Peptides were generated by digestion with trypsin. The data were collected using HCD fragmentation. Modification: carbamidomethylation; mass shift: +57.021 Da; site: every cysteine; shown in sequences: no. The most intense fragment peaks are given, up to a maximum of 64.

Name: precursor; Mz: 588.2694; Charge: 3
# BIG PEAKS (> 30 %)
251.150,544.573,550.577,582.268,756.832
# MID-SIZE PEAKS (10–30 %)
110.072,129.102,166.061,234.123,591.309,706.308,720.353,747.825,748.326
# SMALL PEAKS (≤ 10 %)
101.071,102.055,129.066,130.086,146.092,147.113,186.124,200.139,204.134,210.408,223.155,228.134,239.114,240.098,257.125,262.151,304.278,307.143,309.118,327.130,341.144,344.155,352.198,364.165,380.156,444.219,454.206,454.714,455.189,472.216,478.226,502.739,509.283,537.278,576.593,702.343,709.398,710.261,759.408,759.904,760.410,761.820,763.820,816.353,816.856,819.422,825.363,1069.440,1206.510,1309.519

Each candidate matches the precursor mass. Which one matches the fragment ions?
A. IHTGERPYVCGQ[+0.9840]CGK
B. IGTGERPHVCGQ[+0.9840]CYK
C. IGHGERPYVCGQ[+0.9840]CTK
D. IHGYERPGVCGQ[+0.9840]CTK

Option A. Tally of matched b and y ions: 10 for A, 2 for B, 2 for C and 5 for D.

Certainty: 98%
Peak assignments: 756.832 y(13)++, 251.150 b(2), 582.268 prec-H2O+++, 550.577 y(14)+++, 110.072 immonium H, 706.308 y(12)++, 748.326 y(13)-NH3++, 747.825 y(13)-H2O++, 129.102 y(1)-H2O, 239.114 internal HT, 223.155 a(2), 204.134 y(2), 147.113 y(1), 352.198 b(3), 825.363 y(14)++, 710.261 y(6), 102.055 immonium E, 1069.440 y(9), 130.086 y(1)-NH3, 816.856 y(14)-NH3++, 186.124 y(2)-H2O, 816.353 y(14)-H2O++, 364.165 y(3), 444.219 internal TGER